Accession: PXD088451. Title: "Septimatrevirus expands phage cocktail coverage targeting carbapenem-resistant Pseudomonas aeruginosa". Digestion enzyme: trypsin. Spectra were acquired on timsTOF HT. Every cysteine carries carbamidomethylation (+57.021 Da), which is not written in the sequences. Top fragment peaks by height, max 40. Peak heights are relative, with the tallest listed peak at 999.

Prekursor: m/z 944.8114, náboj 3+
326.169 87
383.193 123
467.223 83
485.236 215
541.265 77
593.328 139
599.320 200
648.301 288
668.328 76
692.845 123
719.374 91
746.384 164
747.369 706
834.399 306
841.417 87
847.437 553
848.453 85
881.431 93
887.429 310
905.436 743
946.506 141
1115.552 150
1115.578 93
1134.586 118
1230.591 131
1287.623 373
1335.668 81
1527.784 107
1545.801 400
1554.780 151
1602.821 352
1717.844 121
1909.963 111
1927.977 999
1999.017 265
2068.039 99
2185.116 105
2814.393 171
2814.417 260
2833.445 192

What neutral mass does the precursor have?
2831.412 Da, obtained as 3 × (m/z − 1.00728).

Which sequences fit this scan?
PAGSTAYVSAPIDGPLGSGSTVTFSFFAK [99%]

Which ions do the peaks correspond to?
internal PID 326.169 | internal PIDG 383.193 | b6-H2O 467.223 | b6 485.236 | internal PIDGPL 593.328 | y5 599.320 | b7 648.301 | y13²⁺ 668.328 | a8 719.374 | y6 746.384 | b8 747.369 | b9 834.399 | y7 847.437 | b10-H2O 887.429 | b10 905.436 | y8 946.506 | b12 1115.578 | y10 1134.586 | b13 1230.591 | b14 1287.623 | y13 1335.668 | y15-H2O 1527.784 | y15 1545.801 | b17 1554.780 | y16 1602.821 | y17 1717.844 | y19-H2O 1909.963 | y19 1927.977 | y20 1999.017 | y21-H2O 2068.039 | y22 2185.116

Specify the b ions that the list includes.
b6, b7, b8, b9, b10, b12, b13, b14 and b17.

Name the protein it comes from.
Uncharacterized protein (A0A6M4B741, Pseudomonas phage), residues 250 to 278.

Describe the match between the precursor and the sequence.
Compared with the calculated m/z (944.8079), the error amounts to +3.7 ppm.

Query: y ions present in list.
y5, y6, y7, y8, y10, y13, y15, y16, y17, y19, y20 and y22.